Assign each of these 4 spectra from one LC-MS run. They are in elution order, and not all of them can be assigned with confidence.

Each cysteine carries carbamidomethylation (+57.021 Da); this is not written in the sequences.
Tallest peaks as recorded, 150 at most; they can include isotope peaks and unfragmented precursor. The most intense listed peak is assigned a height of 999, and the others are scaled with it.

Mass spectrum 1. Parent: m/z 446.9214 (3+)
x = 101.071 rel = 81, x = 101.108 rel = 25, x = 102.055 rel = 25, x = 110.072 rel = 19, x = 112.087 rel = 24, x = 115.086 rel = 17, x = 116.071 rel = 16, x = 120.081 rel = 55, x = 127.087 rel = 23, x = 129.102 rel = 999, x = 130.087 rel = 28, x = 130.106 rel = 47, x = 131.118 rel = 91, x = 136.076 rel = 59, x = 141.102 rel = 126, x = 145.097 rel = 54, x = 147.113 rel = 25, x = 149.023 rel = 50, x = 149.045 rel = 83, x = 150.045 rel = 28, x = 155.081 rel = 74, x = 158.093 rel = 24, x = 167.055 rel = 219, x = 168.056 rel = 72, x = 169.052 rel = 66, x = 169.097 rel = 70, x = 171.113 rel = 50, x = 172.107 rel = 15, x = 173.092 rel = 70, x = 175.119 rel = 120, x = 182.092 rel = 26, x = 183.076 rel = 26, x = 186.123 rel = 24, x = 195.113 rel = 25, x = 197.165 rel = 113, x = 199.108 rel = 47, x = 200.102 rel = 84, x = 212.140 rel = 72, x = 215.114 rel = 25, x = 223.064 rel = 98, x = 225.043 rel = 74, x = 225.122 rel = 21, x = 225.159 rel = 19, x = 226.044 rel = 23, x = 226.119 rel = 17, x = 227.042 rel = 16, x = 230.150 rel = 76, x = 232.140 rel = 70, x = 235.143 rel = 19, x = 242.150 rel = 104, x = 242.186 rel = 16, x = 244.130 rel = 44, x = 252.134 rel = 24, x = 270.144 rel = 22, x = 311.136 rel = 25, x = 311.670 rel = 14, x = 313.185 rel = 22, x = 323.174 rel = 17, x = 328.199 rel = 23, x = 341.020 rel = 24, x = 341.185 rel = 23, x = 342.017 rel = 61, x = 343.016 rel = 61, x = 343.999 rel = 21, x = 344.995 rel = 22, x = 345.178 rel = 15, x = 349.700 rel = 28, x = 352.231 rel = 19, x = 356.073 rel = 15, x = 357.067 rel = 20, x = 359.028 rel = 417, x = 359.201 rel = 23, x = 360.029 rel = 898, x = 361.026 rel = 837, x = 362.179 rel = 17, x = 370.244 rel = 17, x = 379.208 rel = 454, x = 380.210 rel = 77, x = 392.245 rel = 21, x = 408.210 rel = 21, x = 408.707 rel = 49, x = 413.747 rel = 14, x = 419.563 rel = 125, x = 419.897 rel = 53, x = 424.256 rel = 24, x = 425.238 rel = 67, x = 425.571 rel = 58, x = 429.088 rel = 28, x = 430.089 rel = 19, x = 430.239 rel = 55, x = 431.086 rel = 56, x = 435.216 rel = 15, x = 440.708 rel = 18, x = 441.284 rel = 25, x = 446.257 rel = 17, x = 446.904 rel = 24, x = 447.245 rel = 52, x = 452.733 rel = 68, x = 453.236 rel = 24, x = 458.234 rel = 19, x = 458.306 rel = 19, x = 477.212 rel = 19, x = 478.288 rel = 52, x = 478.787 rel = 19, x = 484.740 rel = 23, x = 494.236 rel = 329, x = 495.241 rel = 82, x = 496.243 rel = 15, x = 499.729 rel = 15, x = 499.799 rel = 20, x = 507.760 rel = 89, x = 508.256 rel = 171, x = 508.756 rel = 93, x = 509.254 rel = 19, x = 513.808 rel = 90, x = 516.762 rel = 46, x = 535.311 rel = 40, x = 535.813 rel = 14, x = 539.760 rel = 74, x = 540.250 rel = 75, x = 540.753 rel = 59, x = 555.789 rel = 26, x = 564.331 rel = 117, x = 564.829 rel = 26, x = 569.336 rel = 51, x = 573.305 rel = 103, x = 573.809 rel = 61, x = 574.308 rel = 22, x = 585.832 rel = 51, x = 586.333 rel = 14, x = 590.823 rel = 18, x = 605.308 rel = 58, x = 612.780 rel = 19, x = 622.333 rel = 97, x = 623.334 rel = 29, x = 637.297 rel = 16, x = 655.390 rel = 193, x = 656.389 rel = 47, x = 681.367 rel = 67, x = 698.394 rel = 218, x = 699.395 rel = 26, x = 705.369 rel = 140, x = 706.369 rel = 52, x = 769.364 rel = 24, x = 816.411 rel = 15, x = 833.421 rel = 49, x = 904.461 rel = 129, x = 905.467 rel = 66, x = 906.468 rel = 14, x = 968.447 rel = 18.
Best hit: APTAATKPK[Carbamyl]APSR
Probability: 35%
Could also be: something else (65%)
Peak assignments:
ion	m/z
y1	175.119
y3	359.201
y4	430.239
y6	698.394
y6^2+	349.700
y7^2+	413.747
y9^2+	499.799
y10^2+	535.311
y11^2+	585.832
b2	169.097
b3	270.144
b4	341.185
y1-NH3	158.093
y6-NH3	681.367
b3-H2O	252.134
b4-H2O	323.174
a2	141.102
a3	242.150
a4	313.185
immonium K	101.108
immonium R-NH3	112.087
y10^2+ 13C	535.813
y11^2+ 13C	586.333
y6 13C	699.395

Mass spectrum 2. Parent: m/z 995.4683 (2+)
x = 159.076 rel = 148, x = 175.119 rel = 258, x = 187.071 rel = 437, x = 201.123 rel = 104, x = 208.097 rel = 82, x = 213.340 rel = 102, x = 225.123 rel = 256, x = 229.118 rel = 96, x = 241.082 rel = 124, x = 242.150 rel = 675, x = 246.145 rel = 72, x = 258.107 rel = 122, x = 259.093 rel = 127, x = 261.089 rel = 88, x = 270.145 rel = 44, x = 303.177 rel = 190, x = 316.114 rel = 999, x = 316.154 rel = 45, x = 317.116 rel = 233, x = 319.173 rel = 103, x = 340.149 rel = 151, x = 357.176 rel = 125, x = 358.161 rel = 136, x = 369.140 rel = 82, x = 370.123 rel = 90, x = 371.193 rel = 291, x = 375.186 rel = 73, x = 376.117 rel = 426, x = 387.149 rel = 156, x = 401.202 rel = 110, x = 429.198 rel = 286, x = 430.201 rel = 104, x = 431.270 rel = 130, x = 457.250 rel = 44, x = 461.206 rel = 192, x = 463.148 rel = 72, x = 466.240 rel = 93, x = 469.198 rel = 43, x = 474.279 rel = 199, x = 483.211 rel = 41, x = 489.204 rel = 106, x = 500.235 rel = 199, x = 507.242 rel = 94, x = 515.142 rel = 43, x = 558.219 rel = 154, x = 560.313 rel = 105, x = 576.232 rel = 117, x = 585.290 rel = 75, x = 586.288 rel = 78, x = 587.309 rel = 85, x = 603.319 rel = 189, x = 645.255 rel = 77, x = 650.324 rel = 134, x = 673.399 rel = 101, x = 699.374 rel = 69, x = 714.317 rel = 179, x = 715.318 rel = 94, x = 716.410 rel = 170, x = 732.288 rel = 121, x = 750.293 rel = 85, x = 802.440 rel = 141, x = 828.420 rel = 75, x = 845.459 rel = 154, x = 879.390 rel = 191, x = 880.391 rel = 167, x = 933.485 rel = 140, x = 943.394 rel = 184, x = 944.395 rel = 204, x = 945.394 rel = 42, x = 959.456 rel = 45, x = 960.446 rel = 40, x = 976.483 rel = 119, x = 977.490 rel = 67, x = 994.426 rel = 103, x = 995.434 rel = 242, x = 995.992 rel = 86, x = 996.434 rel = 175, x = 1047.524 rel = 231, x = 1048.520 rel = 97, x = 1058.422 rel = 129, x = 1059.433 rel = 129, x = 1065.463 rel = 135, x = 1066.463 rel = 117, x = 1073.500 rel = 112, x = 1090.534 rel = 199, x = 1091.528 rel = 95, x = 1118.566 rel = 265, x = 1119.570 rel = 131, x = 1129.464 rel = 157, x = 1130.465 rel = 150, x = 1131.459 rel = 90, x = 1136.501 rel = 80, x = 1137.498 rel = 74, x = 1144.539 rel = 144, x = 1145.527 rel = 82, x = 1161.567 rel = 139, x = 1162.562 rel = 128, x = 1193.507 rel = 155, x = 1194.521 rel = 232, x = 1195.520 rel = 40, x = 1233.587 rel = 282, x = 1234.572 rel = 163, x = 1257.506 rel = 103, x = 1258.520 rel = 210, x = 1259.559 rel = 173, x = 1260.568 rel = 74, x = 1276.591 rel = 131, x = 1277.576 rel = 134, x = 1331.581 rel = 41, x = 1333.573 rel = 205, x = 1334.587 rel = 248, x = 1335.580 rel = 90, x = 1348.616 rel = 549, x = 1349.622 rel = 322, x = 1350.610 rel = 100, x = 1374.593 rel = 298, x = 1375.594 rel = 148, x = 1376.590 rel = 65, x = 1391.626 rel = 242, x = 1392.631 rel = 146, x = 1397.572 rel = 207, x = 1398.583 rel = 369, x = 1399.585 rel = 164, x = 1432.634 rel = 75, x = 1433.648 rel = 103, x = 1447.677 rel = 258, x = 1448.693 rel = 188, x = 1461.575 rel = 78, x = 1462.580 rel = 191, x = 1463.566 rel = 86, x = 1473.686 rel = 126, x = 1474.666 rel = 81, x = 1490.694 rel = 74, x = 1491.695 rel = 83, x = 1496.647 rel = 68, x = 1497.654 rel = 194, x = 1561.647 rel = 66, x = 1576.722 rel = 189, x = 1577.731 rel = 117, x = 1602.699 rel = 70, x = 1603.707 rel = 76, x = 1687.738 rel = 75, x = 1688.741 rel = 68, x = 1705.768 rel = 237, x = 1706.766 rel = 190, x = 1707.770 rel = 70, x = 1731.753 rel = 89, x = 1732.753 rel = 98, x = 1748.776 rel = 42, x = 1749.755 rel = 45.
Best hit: LQEEVDDANMELEK[Carbamyl]QR
Probability: 85%
Could also be: something else (15%)
Monoisotopic mass: 1988.9109 Da
Backbone bonds with an ion: 14 of 15
Protein: Myosin motor domain-containing protein (DPMN_026642, A0A9D4RDQ0)
Species: Dreissena polymorpha
Residues the ladder does not order: L1-Q2
Peak assignments:
ion	m/z
y1	175.119
y2	303.177
y3	474.279
y4	603.319
y5	716.410
y6	845.459
y7	976.483
y8	1090.534
y9	1161.567
y10	1276.591
y11	1391.626
y12	1490.694
y14	1748.776
b2	242.150
b3	371.193
b4	500.235
b14	1687.738
y3-NH3	457.250
y4-NH3	586.288
y5-NH3	699.374
y6-NH3	828.420
y7-NH3	959.456
y8-NH3	1073.500
y9-NH3	1144.539
y10-NH3	1259.559
y11-NH3	1374.593
y12-NH3	1473.686
y13-NH3	1602.699
y14-NH3	1731.753
b2-NH3	225.123
b4-NH3	483.211
b11-NH3	1257.506
internal EEV-H2O	340.149
internal EEV	358.161
internal QEE-H2O	369.140
internal QEE	387.149
y7 13C	977.490
y8 13C	1091.528
y9 13C	1162.562
y10-NH3 13C	1260.568
y11-NH3 13C	1375.594
y11-NH3 13C2	1376.590
y11 13C	1392.631
y12 13C	1491.695
y13-NH3 13C	1603.707
b14 13C	1688.741
y14-NH3 13C	1732.753

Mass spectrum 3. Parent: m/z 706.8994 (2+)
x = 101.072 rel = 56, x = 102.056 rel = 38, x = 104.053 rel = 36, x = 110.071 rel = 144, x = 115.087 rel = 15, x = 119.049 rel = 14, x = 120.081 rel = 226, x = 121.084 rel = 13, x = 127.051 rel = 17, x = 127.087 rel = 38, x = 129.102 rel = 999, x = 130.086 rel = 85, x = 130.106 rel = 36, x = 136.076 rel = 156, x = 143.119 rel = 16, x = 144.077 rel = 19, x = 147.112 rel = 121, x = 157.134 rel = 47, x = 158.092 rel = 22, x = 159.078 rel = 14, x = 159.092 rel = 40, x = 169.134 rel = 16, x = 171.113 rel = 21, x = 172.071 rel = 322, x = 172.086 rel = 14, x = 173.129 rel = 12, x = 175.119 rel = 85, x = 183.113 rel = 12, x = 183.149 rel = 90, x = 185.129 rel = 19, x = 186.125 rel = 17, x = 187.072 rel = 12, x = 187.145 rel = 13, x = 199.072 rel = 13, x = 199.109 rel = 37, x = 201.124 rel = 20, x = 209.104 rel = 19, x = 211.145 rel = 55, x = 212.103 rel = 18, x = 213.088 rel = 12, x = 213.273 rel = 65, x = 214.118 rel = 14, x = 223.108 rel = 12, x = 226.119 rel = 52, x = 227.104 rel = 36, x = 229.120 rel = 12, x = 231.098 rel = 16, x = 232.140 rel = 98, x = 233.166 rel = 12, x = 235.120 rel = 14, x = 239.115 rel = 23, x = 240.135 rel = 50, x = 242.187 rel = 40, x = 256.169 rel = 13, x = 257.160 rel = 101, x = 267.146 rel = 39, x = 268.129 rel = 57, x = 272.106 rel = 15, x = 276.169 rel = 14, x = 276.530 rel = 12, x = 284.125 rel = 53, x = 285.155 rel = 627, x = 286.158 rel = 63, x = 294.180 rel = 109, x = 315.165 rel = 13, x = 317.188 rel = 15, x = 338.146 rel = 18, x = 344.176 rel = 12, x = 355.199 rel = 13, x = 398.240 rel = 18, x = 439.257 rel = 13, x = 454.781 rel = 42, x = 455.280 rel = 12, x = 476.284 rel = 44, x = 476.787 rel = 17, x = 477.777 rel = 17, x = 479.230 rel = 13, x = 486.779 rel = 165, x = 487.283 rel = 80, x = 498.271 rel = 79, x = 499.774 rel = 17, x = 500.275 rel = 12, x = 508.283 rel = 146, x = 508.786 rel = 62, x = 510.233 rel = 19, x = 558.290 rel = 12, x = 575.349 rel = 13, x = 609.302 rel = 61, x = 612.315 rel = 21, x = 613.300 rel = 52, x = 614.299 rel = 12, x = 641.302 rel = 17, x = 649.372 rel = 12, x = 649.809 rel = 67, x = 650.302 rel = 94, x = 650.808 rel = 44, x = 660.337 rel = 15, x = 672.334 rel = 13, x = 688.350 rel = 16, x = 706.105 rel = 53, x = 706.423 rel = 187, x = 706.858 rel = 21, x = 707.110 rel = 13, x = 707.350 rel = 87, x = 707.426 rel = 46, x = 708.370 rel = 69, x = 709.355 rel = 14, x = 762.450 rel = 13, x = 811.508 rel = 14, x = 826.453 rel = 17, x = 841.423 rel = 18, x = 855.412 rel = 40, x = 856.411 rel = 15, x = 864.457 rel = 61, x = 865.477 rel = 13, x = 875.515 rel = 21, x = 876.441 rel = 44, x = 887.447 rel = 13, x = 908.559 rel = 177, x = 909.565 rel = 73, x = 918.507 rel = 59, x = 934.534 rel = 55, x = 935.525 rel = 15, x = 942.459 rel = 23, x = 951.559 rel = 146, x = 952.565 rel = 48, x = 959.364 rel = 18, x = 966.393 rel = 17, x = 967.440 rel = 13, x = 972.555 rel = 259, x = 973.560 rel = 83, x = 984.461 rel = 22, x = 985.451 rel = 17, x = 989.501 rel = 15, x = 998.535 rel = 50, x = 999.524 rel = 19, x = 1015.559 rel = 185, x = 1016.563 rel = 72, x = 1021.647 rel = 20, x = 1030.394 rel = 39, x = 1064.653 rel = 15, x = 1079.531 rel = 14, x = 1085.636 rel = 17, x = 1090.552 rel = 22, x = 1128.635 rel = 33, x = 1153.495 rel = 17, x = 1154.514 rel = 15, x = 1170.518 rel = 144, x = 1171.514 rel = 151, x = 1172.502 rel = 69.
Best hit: NGILPPVM[Oxidation]SGK[Carbamyl]LK
Probability: 35%
Could also be: something else (65%)
Peak assignments:
ion	m/z
y1	147.112
y5	575.349
y8	918.507
y9	1015.559
y9^2+	508.283
y10	1128.635
b2	172.071
b3	285.155
b4	398.240
y1-H2O	129.102
y1-NH3	130.086
y2-H2O	242.187
y9-CH4SO	951.559
y9-NH3	998.535
y9-CH4SO^2+	476.284
y9-NH3^2+	499.774
b3-H2O	267.146
b3-NH3	268.129
a2	144.077
a3	257.160
internal PPV	294.180
immonium M	104.053
y1-H2O 13C	130.106
b3 13C	286.158
y9-CH4SO^2+ 13C	476.787
y9-NH3^2+ 13C	500.275
y9^2+ 13C	508.786
y9-CH4SO 13C	952.565
y9 13C	1016.563

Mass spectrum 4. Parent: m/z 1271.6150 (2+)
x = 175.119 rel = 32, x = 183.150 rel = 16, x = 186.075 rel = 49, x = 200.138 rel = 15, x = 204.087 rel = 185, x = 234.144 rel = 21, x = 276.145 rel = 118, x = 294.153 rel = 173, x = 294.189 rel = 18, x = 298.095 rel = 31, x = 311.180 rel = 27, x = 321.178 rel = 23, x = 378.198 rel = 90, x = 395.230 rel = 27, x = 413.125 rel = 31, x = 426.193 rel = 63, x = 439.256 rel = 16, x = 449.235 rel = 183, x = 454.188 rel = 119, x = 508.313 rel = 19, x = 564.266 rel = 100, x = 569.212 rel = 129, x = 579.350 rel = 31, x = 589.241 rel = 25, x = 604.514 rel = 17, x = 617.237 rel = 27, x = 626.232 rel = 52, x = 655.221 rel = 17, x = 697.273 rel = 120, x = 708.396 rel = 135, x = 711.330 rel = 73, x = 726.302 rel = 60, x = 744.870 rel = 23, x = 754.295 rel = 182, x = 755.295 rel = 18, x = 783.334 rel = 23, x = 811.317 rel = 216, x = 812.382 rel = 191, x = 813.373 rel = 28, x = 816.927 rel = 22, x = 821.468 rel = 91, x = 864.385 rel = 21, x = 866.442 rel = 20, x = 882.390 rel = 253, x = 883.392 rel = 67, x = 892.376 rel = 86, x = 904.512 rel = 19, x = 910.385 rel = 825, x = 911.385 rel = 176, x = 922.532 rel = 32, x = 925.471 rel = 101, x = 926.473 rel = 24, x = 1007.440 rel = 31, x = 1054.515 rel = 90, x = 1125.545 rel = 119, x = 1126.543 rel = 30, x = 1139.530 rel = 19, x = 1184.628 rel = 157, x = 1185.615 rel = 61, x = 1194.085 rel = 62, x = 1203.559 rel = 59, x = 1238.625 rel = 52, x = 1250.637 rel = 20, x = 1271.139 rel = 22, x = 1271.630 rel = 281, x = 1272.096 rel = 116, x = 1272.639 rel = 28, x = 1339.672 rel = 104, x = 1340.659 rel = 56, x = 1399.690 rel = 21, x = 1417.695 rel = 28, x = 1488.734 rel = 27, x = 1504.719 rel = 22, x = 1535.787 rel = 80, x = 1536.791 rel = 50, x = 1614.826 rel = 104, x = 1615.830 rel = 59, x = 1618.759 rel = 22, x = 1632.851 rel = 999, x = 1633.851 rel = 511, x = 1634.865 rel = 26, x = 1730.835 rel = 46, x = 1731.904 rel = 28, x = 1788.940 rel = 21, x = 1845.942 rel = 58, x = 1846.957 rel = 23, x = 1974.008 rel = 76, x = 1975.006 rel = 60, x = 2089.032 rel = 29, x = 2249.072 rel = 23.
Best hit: GVHCN[Deamidated]GAGGVPPVTLAEITFDAGSSK
Probability: 99%
Monoisotopic mass: 2541.2170 Da
Backbone bonds with an ion: 21 of 25
Protein: Thaumatin-like protein (DPMN_098697, A0A9D4LCL7)
Species: Dreissena polymorpha
Residues the ladder does not order: G1-H3, P12-V13, S25-K26
Peak assignments:
ion	m/z
y2	234.144
y3	321.178
y4	378.198
y5	449.235
y6	564.266
y7	711.330
y8	812.382
y9	925.471
y10	1054.515
y11	1125.545
y12	1238.625
y13	1339.672
y15	1535.787
y16	1632.851
y16^2+	816.927
y17	1731.904
y18	1788.940
y19	1845.942
y21	1974.008
y22	2089.032
y23	2249.072
b3	294.153
b4	454.188
b5	569.212
b6	626.232
b7	697.273
b8	754.295
b9	811.317
b10	910.385
b11	1007.440
b13	1203.559
b15	1417.695
b16	1488.734
b16^2+	744.870
b18	1730.835
y16-H2O	1614.826
b3-H2O	276.145
b10-H2O	892.376
b15-H2O	1399.690
a4	426.193
a8	726.302
a10	882.390
internal HC	298.095
internal PPVT	395.230
internal HCN[Deamidated]	413.125
internal PPVTL	508.313
internal PPVTLA	579.350
b8 13C	755.295
a10 13C	883.392
b10 13C	911.385
y9 13C	926.473
y11 13C	1126.543
y15 13C	1536.791
y16-H2O 13C	1615.830
y16 13C	1633.851
y16 13C2	1634.865
y19 13C	1846.957
y21 13C	1975.006

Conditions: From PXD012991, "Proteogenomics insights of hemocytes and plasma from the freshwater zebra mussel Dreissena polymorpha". The sample was prepared from Dreissena polymorpha. The digesting enzyme was trypsin. The mass spectrometer used for acquisition was Q Exactive.